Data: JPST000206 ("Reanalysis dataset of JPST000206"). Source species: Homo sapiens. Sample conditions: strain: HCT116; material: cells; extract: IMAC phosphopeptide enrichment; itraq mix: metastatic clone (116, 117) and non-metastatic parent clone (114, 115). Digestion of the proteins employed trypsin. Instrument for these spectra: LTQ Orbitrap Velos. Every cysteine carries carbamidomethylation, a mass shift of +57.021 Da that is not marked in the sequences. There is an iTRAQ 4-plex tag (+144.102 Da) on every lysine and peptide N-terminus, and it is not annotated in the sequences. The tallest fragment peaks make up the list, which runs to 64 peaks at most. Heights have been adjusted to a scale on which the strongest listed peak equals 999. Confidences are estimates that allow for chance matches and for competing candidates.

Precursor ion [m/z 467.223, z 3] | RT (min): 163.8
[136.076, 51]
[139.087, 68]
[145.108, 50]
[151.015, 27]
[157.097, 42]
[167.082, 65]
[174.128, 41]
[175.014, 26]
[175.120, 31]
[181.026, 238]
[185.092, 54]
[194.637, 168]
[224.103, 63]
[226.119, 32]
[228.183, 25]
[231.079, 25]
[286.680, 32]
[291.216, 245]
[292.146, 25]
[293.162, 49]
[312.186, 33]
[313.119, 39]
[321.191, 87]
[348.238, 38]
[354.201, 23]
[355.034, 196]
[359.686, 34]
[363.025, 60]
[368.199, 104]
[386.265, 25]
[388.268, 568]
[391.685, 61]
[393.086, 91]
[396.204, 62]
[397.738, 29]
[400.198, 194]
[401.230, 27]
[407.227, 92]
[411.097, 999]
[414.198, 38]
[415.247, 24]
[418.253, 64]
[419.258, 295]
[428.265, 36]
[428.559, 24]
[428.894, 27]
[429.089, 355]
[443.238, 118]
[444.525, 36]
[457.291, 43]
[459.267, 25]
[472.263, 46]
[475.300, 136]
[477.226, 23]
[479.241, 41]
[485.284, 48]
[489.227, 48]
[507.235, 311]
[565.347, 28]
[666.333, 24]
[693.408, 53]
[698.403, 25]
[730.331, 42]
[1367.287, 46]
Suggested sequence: M[Oxidation]SQPGS[Phospho]PSPK, firm, 98%
Elemental formula: C50[13C]6H95N14[15N]2O21PS | Calculated mass: 1398.6458 Da | Backbone bonds with an ion: 6 of 9 | Protein: Chromodomain-helicase-DNA-binding protein 4 (CHD4, Q14839) | Neutral mass: 1398.647 Da
Identified fragments:
- 388.268: y2+
- 507.235: b3+
- 291.216: y1+
- 194.637: y2++
- 475.300: y3+
- 443.238: b3-CH4SO+
- 321.191: y5-H3PO4++
- 145.108: whole tag
- 489.227: b3-H2O+
- 457.291: y3-H2O+
- 730.331: b6-H3PO4+
- 479.241: a3+
- 286.680: y4++
- 292.146: b1+